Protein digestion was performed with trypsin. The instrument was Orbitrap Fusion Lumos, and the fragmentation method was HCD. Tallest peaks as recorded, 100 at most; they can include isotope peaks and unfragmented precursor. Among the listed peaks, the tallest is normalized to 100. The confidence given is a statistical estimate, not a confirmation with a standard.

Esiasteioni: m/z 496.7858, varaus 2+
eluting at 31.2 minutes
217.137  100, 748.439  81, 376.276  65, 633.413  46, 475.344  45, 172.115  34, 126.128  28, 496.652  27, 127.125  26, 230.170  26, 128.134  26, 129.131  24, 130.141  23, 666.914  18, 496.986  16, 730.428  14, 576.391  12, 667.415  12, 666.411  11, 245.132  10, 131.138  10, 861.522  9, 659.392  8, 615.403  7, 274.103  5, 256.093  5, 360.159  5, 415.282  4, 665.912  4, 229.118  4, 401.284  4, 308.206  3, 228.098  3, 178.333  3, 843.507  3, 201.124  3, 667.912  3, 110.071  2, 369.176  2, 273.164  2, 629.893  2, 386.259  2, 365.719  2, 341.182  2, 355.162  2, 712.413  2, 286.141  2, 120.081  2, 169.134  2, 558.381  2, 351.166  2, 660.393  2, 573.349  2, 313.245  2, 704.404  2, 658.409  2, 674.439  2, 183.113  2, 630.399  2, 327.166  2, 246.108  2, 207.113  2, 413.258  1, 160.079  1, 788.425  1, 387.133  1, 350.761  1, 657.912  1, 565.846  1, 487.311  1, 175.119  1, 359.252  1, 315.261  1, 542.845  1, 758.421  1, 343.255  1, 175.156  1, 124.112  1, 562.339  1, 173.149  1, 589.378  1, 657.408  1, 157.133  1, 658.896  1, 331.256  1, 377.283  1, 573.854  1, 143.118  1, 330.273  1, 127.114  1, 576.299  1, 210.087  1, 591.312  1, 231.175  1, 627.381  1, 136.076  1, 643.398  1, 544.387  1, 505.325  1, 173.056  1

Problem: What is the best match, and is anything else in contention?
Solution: MLDGTVK[+229.1629]
Match confidence: 0.99
Other possibilities: none close

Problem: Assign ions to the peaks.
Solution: 126.128 tag reporter, 127.125 tag reporter, 128.134 tag reporter, 129.131 tag reporter, 130.141 tag reporter, 131.138 tag reporter, 173.056 internal DG, 183.113 internal TV-H2O, 201.124 internal TV, 217.137 a2, 229.118 internal LD, 230.170 intact tag, 231.175 intact tag iso1, 245.132 b2, 256.093 internal DGT-H2O, 274.103 internal DGT, 286.141 internal LDG, 308.206 y4-H2O 2+, 359.252 y1-NH3, 360.159 b3, 365.719 y5-H2O 2+, 376.276 y1, 377.283 y1 iso1, 475.344 y2, 558.381 y3-H2O, 576.391 y3, 615.403 y4-H2O, 633.413 y4, 730.428 y5-H2O, 748.439 y5, 843.507 y6-H2O, 861.522 y6

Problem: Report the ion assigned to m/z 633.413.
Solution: The peak at m/z 633.413 comes from y4, that is, the last 4 residues (GTVK), charge 1+.

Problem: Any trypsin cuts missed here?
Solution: Zero missed sites.